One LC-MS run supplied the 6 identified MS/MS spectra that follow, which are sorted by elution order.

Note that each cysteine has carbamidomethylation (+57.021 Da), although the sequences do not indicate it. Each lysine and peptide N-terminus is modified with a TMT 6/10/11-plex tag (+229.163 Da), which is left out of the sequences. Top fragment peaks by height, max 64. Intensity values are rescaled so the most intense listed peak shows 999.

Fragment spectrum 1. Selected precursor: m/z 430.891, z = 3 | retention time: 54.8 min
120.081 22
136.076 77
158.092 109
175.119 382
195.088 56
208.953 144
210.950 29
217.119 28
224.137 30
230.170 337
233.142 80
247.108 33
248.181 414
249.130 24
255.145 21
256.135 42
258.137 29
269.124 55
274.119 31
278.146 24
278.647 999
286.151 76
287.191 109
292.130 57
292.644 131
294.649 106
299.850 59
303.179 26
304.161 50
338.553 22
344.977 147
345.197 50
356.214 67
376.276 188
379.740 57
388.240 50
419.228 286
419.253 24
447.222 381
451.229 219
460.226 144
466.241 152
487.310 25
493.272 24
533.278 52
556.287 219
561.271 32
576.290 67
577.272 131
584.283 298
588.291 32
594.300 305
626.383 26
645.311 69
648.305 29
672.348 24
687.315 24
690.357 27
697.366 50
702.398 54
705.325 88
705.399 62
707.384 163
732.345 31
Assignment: GCHLQYQR
Certainty: very high
Bond coverage: 7 of 7
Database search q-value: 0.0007
Protein: Transmembrane protein 132A (TMEM132A, Q24JP5)
Protein's organism: Homo sapiens
Peak labels:
120.081 22 ?
136.076 77 immonium Y
158.092 109 y1-NH3
175.119 382 y1
195.088 56 ?
208.953 144 ?
210.950 29 ?
217.119 28 ?
224.137 30 ?
230.170 337 cleaved tag
233.142 80 ?
247.108 33 ?
248.181 414 ?
249.130 24 ?
255.145 21 ?
256.135 42 ?
258.137 29 ?
269.124 55 ?
274.119 31 ?
278.146 24 ?
278.647 999 ?
286.151 76 y2-NH3
287.191 109 b1
292.130 57 QY internal
292.644 131 b3++
294.649 106 ?
299.850 59 ?
303.179 26 y2
304.161 50 ?
338.553 22 ?
344.977 147 ?
345.197 50 ?
356.214 67 ?
376.276 188 ?
379.740 57 ?
388.240 50 ?
419.228 286 a2
419.253 24 ?
447.222 381 b2
451.229 219 ?
460.226 144 ?
466.241 152 y3
487.310 25 ?
493.272 24 ?
533.278 52 ?
556.287 219 a3
561.271 32 ?
576.290 67 y4-H2O
577.272 131 y4-NH3
584.283 298 b3
588.291 32 ?
594.300 305 y4
626.383 26 ?
645.311 69 ?
648.305 29 ?
672.348 24 ?
687.315 24 ?
690.357 27 y5-NH3
697.366 50 b4
702.398 54 ?
705.325 88 ?
705.399 62 ?
707.384 163 y5
732.345 31 ?

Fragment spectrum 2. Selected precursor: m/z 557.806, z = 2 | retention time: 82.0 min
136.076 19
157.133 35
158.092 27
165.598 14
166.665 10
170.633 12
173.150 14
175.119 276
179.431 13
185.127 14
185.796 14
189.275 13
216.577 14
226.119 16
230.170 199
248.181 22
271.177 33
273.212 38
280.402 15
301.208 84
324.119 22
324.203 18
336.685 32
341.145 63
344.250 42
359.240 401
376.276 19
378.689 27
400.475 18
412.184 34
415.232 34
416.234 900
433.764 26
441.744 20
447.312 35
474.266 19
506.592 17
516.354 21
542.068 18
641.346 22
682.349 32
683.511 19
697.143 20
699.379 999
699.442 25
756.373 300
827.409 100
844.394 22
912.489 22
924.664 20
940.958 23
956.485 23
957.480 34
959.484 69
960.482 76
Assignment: ADPQDALR
Certainty: very high
Bond coverage: 6 of 7
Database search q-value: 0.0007
Protein: Geranylgeranyl transferase type-2 subunit alpha (RABGGTA, Q92696)
Protein's organism: Homo sapiens
Peak labels:
136.076 19 ?
157.133 35 AL-CO internal
158.092 27 y1-NH3
165.598 14 ?
166.665 10 ?
170.633 12 ?
173.150 14 ?
175.119 276 y1
179.431 13 ?
185.127 14 AL internal
185.796 14 ?
189.275 13 ?
216.577 14 ?
226.119 16 PQ internal
230.170 199 cleaved tag
248.181 22 ?
271.177 33 y2-NH3
273.212 38 a1
280.402 15 ?
301.208 84 b1
324.119 22 ?
324.203 18 ?
336.685 32 ?
341.145 63 DPQ internal
344.250 42 ?
359.240 401 y3
376.276 19 ?
378.689 27 ?
400.475 18 ?
412.184 34 PQDA internal
415.232 34 ?
416.234 900 b2
433.764 26 ?
441.744 20 ?
447.312 35 ?
474.266 19 y4
506.592 17 ?
516.354 21 ?
542.068 18 ?
641.346 22 b4
682.349 32 y6-NH3
683.511 19 ?
697.143 20 ?
699.379 999 y6
699.442 25 ?
756.373 300 b5
827.409 100 b6
844.394 22 ?
912.489 22 ?
924.664 20 ?
940.958 23 ?
956.485 23 ?
957.480 34 ?
959.484 69 ?
960.482 76 ?

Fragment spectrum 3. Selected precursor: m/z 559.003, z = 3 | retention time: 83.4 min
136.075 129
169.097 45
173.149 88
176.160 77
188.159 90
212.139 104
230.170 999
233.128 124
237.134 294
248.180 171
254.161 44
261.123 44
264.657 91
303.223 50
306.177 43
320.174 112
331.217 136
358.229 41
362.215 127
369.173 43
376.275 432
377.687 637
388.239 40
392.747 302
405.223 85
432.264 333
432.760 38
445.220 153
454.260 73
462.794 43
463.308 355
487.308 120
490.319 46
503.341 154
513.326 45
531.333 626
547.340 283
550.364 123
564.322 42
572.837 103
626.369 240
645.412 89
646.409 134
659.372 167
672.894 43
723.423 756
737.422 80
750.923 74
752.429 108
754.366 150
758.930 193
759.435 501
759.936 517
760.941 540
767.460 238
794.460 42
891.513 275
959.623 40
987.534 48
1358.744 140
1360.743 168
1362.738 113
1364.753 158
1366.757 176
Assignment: TTVPRPAPYSK
Certainty: very high
Bond coverage: 9 of 10
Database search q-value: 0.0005
Protein: Rab3 GTPase-activating protein catalytic subunit (RAB3GAP1, Q15042)
Protein's organism: Homo sapiens
Peak labels:
136.075 129 immonium Y
169.097 45 ?
173.149 88 ?
176.160 77 ?
188.159 90 ?
212.139 104 ?
230.170 999 cleaved tag
233.128 124 ?
237.134 294 ?
248.180 171 ?
254.161 44 ?
261.123 44 ?
264.657 91 ?
303.223 50 a1
306.177 43 ?
320.174 112 ?
331.217 136 b1
358.229 41 ?
362.215 127 y4++
369.173 43 ?
376.275 432 y1
377.687 637 ?
388.239 40 ?
392.747 302 b5++
405.223 85 ?
432.264 333 b2
432.760 38 b6-NH3++
445.220 153 ?
454.260 73 ?
462.794 43 ?
463.308 355 y2
487.308 120 ?
490.319 46 ?
503.341 154 a3
513.326 45 b3-H2O
531.333 626 b3
547.340 283 ?
550.364 123 ?
564.322 42 y8-NH3++
572.837 103 y8++
626.369 240 y3
645.412 89 ?
646.409 134 ?
659.372 167 ?
672.894 43 y10++
723.423 756 y4
737.422 80 ?
750.923 74 ?
752.429 108 ?
754.366 150 ?
758.930 193 ?
759.435 501 ?
759.936 517 ?
760.941 540 ?
767.460 238 b5-NH3
794.460 42 y5
891.513 275 y6
959.623 40 ?
987.534 48 ?
1358.744 140 ?
1360.743 168 ?
1362.738 113 ?
1364.753 158 ?
1366.757 176 ?

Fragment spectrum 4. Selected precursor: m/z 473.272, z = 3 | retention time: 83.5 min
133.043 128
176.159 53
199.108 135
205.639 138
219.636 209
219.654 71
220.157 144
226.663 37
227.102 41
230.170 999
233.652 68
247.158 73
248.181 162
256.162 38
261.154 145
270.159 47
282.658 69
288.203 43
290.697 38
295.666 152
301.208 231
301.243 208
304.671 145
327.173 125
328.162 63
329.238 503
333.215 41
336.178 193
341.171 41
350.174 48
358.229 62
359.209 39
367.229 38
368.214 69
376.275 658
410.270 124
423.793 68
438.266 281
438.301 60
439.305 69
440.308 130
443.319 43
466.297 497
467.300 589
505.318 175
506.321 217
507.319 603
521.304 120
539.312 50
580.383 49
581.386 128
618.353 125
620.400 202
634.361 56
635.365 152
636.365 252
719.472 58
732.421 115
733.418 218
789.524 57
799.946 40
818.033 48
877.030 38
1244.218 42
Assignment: AHTCVLMK
Certainty: very high
Bond coverage: 7 of 7
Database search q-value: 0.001
Protein: E3 ubiquitin-protein ligase MYCBP2 (MYCBP2, O75592)
Protein's organism: Homo sapiens
Peak labels:
133.043 128 immonium C(cam)
176.159 53 ?
199.108 135 ?
205.639 138 ?
219.636 209 b2++
219.654 71 ?
220.157 144 ?
226.663 37 ?
227.102 41 ?
230.170 999 cleaved tag
233.652 68 ?
247.158 73 ?
248.181 162 ?
256.162 38 ?
261.154 145 b3-H2O++
270.159 47 b3++
282.658 69 ?
288.203 43 ?
290.697 38 ?
295.666 152 ?
301.208 231 b1
301.243 208 ?
304.671 145 ?
327.173 125 ?
328.162 63 ?
329.238 503 ?
333.215 41 ?
336.178 193 ?
341.171 41 b4-H2O++
350.174 48 b4++
358.229 62 ?
359.209 39 ?
367.229 38 ?
368.214 69 ?
376.275 658 y1
410.270 124 a2
423.793 68 ?
438.266 281 b2
438.301 60 ?
439.305 69 ?
440.308 130 ?
443.319 43 ?
466.297 497 ?
467.300 589 ?
505.318 175 ?
506.321 217 ?
507.319 603 y2
521.304 120 b3-H2O
539.312 50 b3
580.383 49 ?
581.386 128 ?
618.353 125 ?
620.400 202 y3
634.361 56 ?
635.365 152 ?
636.365 252 ?
719.472 58 y4
732.421 115 ?
733.418 218 ?
789.524 57 ?
799.946 40 ?
818.033 48 ?
877.030 38 ?
1244.218 42 ?

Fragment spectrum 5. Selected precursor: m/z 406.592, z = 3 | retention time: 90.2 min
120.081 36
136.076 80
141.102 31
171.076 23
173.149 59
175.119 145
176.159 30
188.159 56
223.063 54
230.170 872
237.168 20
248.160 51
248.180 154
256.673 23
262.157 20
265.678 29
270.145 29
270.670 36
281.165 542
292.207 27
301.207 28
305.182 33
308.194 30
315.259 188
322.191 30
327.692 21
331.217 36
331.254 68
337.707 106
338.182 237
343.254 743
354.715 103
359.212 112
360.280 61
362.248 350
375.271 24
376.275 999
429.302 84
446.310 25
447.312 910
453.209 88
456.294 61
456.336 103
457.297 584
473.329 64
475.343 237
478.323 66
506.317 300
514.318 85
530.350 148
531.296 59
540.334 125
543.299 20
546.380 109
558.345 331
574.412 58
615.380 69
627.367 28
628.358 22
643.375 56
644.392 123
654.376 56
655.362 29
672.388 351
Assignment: LNTNVAK
Certainty: very high
Bond coverage: 6 of 6
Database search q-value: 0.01
Protein: Alkaline phosphatase, tissue-nonspecific isozyme (ALPL, P05186)
Protein's organism: Homo sapiens
Peak labels:
120.081 36 ?
136.076 80 ?
141.102 31 ?
171.076 23 ?
173.149 59 ?
175.119 145 ?
176.159 30 ?
188.159 56 ?
223.063 54 ?
230.170 872 cleaved tag
237.168 20 ?
248.160 51 ?
248.180 154 ?
256.673 23 ?
262.157 20 ?
265.678 29 ?
270.145 29 ?
270.670 36 ?
281.165 542 ?
292.207 27 ?
301.207 28 ?
305.182 33 ?
308.194 30 ?
315.259 188 a1
322.191 30 ?
327.692 21 ?
331.217 36 ?
331.254 68 ?
337.707 106 ?
338.182 237 ?
343.254 743 b1
354.715 103 ?
359.212 112 ?
360.280 61 ?
362.248 350 ?
375.271 24 ?
376.275 999 y1
429.302 84 a2
446.310 25 ?
447.312 910 y2
453.209 88 ?
456.294 61 ?
456.336 103 ?
457.297 584 b2
473.329 64 ?
475.343 237 ?
478.323 66 ?
506.317 300 ?
514.318 85 ?
530.350 148 a3
531.296 59 ?
540.334 125 b3-H2O
543.299 20 ?
546.380 109 y3
558.345 331 b3
574.412 58 ?
615.380 69 ?
627.367 28 ?
628.358 22 ?
643.375 56 ?
644.392 123 a4
654.376 56 b4-H2O
655.362 29 b4-NH3
672.388 351 b4

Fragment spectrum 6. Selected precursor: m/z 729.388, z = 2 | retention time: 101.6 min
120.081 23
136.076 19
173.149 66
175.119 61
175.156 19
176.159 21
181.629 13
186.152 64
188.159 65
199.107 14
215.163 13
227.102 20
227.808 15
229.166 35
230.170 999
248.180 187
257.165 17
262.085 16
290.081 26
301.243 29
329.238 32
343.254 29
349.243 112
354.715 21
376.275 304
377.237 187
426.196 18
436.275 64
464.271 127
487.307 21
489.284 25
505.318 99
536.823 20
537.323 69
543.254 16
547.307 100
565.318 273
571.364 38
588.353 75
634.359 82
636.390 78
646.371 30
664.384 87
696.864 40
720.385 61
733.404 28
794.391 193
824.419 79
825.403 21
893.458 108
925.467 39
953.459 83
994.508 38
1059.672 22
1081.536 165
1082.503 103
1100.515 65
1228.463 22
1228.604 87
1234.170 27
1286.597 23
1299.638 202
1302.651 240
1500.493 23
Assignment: FSTVCEEK
Certainty: very high
Bond coverage: 7 of 7
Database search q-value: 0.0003
Protein: WASH complex subunit 3 (WASHC3, Q9Y3C0)
Protein's organism: Homo sapiens
Peak labels:
120.081 23 immonium F
136.076 19 ?
173.149 66 ?
175.119 61 ?
175.156 19 ?
176.159 21 ?
181.629 13 ?
186.152 64 ?
188.159 65 ?
199.107 14 ?
215.163 13 ?
227.102 20 ?
227.808 15 ?
229.166 35 ?
230.170 999 cleaved tag
248.180 187 ?
257.165 17 ?
262.085 16 CE-CO internal
290.081 26 CE internal
301.243 29 ?
329.238 32 ?
343.254 29 ?
349.243 112 a1
354.715 21 ?
376.275 304 y1
377.237 187 b1
426.196 18 ?
436.275 64 a2
464.271 127 b2
487.307 21 y2-H2O
489.284 25 ?
505.318 99 y2
536.823 20 ?
537.323 69 a3
543.254 16 ?
547.307 100 b3-H2O
565.318 273 b3
571.364 38 ?
588.353 75 ?
634.359 82 y3
636.390 78 a4
646.371 30 b4-H2O
664.384 87 b4
696.864 40 ?
720.385 61 precursor-H2O++
733.404 28 ?
794.391 193 y4
824.419 79 b5
825.403 21 ?
893.458 108 y5
925.467 39 a6
953.459 83 b6
994.508 38 y6
1059.672 22 ?
1081.536 165 y7
1082.503 103 b7
1100.515 65 ?
1228.463 22 ?
1228.604 87 ?
1234.170 27 ?
1286.597 23 ?
1299.638 202 ?
1302.651 240 ?
1500.493 23 ?

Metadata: The sample was obtained from Homo sapiens. Conditions of this sample: material: lung tissue; clinical group: never-smoker lung adenocarcinoma without EGFR or ALK alteration; extract: tryptic peptides, high-pH reversed-phase fraction, global proteome; fraction: 12. Peptides were generated by digestion with trypsin. Instrument and fragmentation method: Q Exactive, HCD.